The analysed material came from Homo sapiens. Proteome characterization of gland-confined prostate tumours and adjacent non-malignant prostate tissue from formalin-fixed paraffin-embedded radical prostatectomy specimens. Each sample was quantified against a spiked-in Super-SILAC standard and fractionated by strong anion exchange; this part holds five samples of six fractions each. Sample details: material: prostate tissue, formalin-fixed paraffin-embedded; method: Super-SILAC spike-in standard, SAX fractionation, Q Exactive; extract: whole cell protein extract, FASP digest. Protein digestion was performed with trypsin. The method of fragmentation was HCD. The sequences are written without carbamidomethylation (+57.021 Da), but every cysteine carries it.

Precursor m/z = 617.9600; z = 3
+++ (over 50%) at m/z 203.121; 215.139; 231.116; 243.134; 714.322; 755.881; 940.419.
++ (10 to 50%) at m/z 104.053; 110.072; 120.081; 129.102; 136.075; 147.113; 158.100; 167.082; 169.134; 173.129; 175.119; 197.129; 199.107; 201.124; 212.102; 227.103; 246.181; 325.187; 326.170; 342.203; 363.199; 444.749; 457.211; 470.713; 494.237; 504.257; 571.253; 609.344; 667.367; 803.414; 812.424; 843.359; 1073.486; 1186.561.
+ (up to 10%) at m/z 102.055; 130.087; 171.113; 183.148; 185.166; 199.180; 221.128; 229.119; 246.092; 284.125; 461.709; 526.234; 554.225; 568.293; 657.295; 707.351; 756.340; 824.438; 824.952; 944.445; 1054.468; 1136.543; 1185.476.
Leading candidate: LEVPVEMNPEGYMTSR, almost certain, 99%
Theoretical neutral mass: 1850.8543 Da
Precursor mass error: +2.1 ppm
Share of listed intensity explained: 44%
From protein: Basal cell adhesion molecule (BCAM, P50895)
Location: 192-207
Protein's organism: Homo sapiens
Labelled peaks: 102.055 = Imm-E, 104.053 = Imm-M, 136.075 = Imm-Y, 175.119 = y1, 215.139 = a2, 243.134 = b2, 284.125 = int(PEG), 326.170 = int(EVP), 342.203 = b3, 363.199 = y3, 457.211 = int(PVEM), 461.709 = y8-H2O++, 470.713 = y8++, 494.237 = y4, 571.253 = int(PVEMN), 657.295 = y5, 667.367 = b6, 714.322 = y6, 843.359 = y7, 940.419 = y8, 1054.468 = y9